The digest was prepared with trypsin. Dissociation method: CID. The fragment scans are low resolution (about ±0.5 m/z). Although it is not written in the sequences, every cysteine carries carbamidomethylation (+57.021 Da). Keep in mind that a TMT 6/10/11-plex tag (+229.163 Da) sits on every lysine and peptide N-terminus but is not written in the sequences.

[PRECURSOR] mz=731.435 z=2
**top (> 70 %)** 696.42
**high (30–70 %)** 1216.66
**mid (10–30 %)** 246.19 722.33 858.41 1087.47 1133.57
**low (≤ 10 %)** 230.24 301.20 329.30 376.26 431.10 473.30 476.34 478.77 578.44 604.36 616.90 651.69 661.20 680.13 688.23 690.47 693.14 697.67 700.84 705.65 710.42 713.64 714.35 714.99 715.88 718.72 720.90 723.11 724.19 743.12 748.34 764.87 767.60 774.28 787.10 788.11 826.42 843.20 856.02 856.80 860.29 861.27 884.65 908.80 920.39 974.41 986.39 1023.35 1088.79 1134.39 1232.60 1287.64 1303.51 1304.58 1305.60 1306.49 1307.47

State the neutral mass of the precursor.
Computed: 1460.855 Da. Method: (m/z − 1.00728) × 2.

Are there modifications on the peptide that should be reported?
No modification to report.

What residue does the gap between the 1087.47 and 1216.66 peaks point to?
Gap 129.19: glutamate (E), residue mass 129.04.

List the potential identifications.
VFQGLSLLEAR (prob. 0.99)

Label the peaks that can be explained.
246.19: y2; 329.30: b1; 476.34: b2; 604.36: b3; 661.20: b4; 688.23: y6; 722.33: precursor-H2O++; 774.28: b5; 858.41: y8; 861.27: b6; 974.41: b7; 986.39: y9; 1087.47: b8; 1133.57: y10; 1134.39: y10 iso1; 1216.66: b9; 1287.64: b10

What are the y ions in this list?
y2, y6, y8, y9 and y10.

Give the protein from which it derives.
GrpE protein homolog 2, mitochondrial (Grpel2, O88396), residues 142 to 152.